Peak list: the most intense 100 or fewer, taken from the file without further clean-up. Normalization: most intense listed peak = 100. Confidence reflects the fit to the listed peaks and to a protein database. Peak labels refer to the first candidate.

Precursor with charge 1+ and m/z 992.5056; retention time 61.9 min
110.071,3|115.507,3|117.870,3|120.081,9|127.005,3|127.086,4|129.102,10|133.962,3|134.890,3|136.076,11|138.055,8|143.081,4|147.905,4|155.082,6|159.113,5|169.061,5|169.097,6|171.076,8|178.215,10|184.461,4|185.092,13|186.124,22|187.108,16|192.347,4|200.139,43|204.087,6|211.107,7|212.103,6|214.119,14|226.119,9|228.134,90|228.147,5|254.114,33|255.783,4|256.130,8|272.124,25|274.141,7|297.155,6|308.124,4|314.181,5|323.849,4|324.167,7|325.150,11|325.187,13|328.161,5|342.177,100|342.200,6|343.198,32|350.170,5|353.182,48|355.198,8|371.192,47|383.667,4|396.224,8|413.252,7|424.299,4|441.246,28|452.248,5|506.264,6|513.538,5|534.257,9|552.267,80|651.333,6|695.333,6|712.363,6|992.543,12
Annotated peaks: 552.267 (y5), 651.333 (y6), 228.134 (b2), 342.177 (b3), 441.246 (b4), 712.363 (b7), 350.170 (y3-H2O), 534.257 (y5-H2O), 695.333 (b7-NH3), 200.139 (a2), 314.181 (a3), 413.252 (a4), 159.113 (internal SV-CO), 169.097 (internal SV-H2O), 185.092 (internal PS), 186.124 (internal NV-CO), 187.108 (internal SV), 214.119 (internal NV), 254.114 (internal PSS-H2O), 256.130 (internal SSV-H2O), 272.124 (internal PSS), 274.141 (internal SSV), 371.192 (internal VPSS), 136.076 (Imm-Y)
Rank 1: NINVPSSVY
Match probability: 0.98
Alternative assignments: none in contention
Molecular formula: C44H69N11O15 | Calculated mass: 991.4975 Da | Precursor mass error: +0.9 ppm | Bond coverage: 4 of 8 | Protein: Cyclin-Y (CCNY, Q8ND76) | Measured neutral mass: 991.498 Da

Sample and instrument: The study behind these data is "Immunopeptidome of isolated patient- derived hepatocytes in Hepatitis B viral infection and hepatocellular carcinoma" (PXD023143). The origin of the sample is Homo sapiens. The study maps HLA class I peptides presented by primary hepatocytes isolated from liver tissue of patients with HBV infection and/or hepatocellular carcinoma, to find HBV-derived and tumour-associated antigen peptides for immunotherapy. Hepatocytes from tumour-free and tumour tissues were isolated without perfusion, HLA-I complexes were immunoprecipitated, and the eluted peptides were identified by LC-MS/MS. Conditions of this sample: extract: HLA-I bound peptides (immunoprecipitation). The peptides were analyzed without enzymatic digestion. The instrument in this experiment was Orbitrap Fusion Lumos; ions were fragmented by HCD.